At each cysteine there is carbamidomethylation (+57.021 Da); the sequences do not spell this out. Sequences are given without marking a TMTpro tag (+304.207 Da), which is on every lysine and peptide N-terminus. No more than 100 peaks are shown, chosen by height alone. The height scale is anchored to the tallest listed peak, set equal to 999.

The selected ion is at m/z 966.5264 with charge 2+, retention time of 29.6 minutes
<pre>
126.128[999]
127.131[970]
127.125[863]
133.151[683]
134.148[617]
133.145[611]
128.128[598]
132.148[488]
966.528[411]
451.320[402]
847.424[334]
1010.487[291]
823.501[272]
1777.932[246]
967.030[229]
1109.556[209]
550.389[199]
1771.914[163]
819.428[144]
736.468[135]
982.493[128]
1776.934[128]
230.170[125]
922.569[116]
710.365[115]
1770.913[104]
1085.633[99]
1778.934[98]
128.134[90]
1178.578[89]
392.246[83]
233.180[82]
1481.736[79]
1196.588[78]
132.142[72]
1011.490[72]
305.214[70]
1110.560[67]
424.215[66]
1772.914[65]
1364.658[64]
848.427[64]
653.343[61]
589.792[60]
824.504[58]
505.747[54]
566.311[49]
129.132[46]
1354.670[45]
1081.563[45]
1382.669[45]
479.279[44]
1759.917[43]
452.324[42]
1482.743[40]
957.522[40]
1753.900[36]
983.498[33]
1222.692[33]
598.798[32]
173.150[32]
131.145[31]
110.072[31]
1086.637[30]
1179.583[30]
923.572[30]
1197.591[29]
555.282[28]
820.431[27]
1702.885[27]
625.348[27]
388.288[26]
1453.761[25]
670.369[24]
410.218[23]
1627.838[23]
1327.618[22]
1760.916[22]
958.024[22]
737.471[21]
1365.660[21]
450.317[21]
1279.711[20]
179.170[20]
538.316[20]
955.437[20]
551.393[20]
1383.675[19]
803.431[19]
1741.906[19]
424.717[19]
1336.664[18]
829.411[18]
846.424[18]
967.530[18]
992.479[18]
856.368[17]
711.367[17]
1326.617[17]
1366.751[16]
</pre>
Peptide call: SSSSGHYVSWVK, probability 0.99
Modifications: only the fixed ones | Molecular formula: C75[13C]14H136N18[15N]4O25 | Bond coverage: 11 of 11 | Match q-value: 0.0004 | Protein match: Ubiquitin carboxyl-terminal hydrolase 14 (USP14, P54578) | Residues: 430-441 | Species: Homo sapiens | Residues the ladder does not order: none
Explained peaks: 451.320 y1 +K, 550.389 y2 +V, 736.468 y3 +W, 823.501 y4 +S, 922.569 y5 +V, 1085.633 y6 +Y, 1222.692 y7 +H, 1279.711 y8 +G, 1366.751 y9 +S, 392.246 b1 +S, 479.279 b2 +S, 566.311 b3 +S, 653.343 b4 +S, 710.365 b5 +G, 847.424 b6 +H, 424.215 b6^2, 1010.487 b7 +Y, 505.747 b7^2, 1109.556 b8 +V, 555.282 b8^2, 1196.588 b9 +S, 598.798 b9^2, 1382.669 b10 +W, 1481.736 b11 +V, 829.411 b6-H2O, 992.479 b7-H2O, 1178.578 b9-H2O, 589.792 b9-H2O^2, 1364.658 b10-H2O, 538.316 a3, 625.348 a4, 819.428 a6, 982.493 a7, 1081.563 a8, 1354.670 a10, 957.522 precursor-H2O^2, 966.528 precursor^2, 110.072 imm(H), 305.214 intact tag, 126.128 reporter ion, 127.125 reporter ion, 127.131 reporter ion, 128.128 reporter ion, 128.134 reporter ion, 129.132 reporter ion, 131.145 reporter ion, 132.142 reporter ion, 132.148 reporter ion, 133.145 reporter ion, 133.151 reporter ion, 134.148 reporter ion, 424.717 b6^2+i, 452.324 y1+i, 551.393 y2+i, 711.367 b5+i, 737.471 y3+i, 820.431 a6+i, 824.504 y4+i, 848.427 b6+i, 923.572 y5+i, 958.024 precursor-H2O^2+i, 967.030 precursor^2+i, 967.530 precursor^2+2i, 983.498 a7+i, 1011.490 b7+i, 1086.637 y6+i, 1110.560 b8+i, 1179.583 b9-H2O+i, 1197.591 b9+i, 1365.660 b10-H2O+i, 1383.675 b10+i, 1482.743 b11+i

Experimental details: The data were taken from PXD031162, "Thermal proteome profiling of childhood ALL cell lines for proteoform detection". Material from Homo sapiens was analysed. Experimental condition: material: cells; health: childhood B cell precursor acute lymphoblastic leukemia; extract: soluble protein after heat treatment; fraction: 56. Peptides were produced with trypsin as the protease. The measurements used Q Exactive HF as the mass spectrometer and HCD for fragmentation.